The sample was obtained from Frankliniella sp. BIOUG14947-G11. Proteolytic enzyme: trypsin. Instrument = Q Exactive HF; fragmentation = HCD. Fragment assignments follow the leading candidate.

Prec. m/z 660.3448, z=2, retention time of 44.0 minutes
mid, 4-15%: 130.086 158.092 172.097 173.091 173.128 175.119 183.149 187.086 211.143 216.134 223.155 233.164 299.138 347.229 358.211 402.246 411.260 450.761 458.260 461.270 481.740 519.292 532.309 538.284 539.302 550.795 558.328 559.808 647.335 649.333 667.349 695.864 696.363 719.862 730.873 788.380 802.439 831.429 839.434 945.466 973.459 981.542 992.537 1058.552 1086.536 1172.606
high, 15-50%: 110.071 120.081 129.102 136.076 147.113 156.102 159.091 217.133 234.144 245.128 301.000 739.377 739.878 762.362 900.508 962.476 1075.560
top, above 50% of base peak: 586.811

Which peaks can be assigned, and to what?
- y1 +K, 147.113
- y2 +S, 234.144
- y3 +L, 347.229
- y4 +N, 461.270
- y5 +A, 532.309
- y6 +D, 647.335
- y7 +D, 762.362
- y8 +K[Lactyl], 962.476
- y8^2, 481.740
- y9 +L, 1075.560
- y9^2, 538.284
- y10 +P, 1172.606
- y10^2, 586.811
- b2 +FP, 245.128
- b3 +L, 358.211
- b4 +K[Lactyl], 558.328
- b6 +DD, 788.380
- b8 +AN, 973.459
- b9 +L, 1086.536
- y1-H2O, 129.102
- y1-NH3, 130.086
- y2-H2O, 216.134
- a2, 217.133
- a8, 945.466
- a9, 1058.552
- int PL-CO, 183.149
- int PL, 211.143
- int PLK[Lactyl], 411.260
- imm F, 120.081

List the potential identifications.
1. FPLK[Lactyl]DDANLSK (90%)

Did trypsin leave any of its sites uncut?
No site was missed.

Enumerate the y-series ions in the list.
y1, y2, y3, y4, y5, y6, y7, y8, y9 and y10.

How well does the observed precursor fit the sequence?
The computed m/z is 660.3457; the error is therefore -1.4 ppm.